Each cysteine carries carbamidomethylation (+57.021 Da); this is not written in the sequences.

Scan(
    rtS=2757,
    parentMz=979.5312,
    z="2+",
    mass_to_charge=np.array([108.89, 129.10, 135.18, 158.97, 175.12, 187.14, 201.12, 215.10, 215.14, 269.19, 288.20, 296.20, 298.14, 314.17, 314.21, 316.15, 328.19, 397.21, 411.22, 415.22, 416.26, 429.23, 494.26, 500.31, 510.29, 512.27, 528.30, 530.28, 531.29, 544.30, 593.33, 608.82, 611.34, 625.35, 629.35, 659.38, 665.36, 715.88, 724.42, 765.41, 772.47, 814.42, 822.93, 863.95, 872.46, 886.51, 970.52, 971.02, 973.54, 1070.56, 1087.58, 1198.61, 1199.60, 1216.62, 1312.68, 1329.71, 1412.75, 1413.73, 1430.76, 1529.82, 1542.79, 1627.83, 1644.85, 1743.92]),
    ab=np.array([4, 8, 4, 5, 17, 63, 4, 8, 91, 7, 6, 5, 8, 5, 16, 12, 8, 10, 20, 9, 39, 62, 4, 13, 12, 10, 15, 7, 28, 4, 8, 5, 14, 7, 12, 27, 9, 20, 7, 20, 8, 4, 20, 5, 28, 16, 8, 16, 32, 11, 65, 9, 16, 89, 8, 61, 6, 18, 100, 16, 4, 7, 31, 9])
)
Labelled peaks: y1 = 175.12, a2 = 187.14, internal VT = 201.12, internal VD = 215.10, b2 = 215.14, y2 = 288.20, b3-H2O = 296.20, internal DVT-H2O = 298.14, internal VDV = 314.17, b3 = 314.21, internal DVT = 316.15, internal LVD = 328.19, b4-H2O = 411.22, internal VDVT = 415.22, y3 = 416.26, b4 = 429.23, a5 = 500.31, b5-H2O = 510.29, b5 = 528.30, y4 = 531.29, y9²⁺ = 544.30, y10²⁺ = 608.82, b6-H2O = 611.34, b6 = 629.35, y5 = 659.38, y11²⁺ = 665.36, y12²⁺ = 715.88, b7-H2O = 724.42, y13²⁺ = 765.41, y6 = 772.47, y14-NH3²⁺ = 814.42, y14²⁺ = 822.93, y15-NH3²⁺ = 863.95, y15²⁺ = 872.46, y7 = 886.51, precursor-H2O²⁺ = 970.52, precursor-NH3²⁺ = 971.02, y8 = 973.54, y9-NH3 = 1070.56, y9 = 1087.58, y10-H2O = 1198.61, y10-NH3 = 1199.60, y10 = 1216.62, y11-NH3 = 1312.68, y11 = 1329.71, y12-H2O = 1412.75, y12-NH3 = 1413.73, y12 = 1430.76, y13 = 1529.82, b14 = 1542.79, y14-NH3 = 1627.83, y14 = 1644.85, y15 = 1743.92
Best match: TLVDVTLENSNIKDQIR
Confidence: 99%
PTMs: none
Chemical formula: C83H144N24O30
Matched intensity: 94%
Backbone bonds with an ion: 15 of 16
Protein match: Myocardial zonula adherens protein (MYZAP, P0CAP1)
Residues: 177-193
Precursor neutral mass: 1957.048 Da
Residues whose order the peaks leave open: T1-L2

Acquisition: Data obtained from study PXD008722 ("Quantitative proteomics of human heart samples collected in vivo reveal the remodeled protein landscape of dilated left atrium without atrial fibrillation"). Sampled organism(s): Homo sapiens. Sample details: material: right atrium biopsy; clinical group: mitral valve regurgitation; fraction: 3. Enzymatic digestion was performed using trypsin. Peptides were fragmented with HCD and the spectra were recorded on Q Exactive.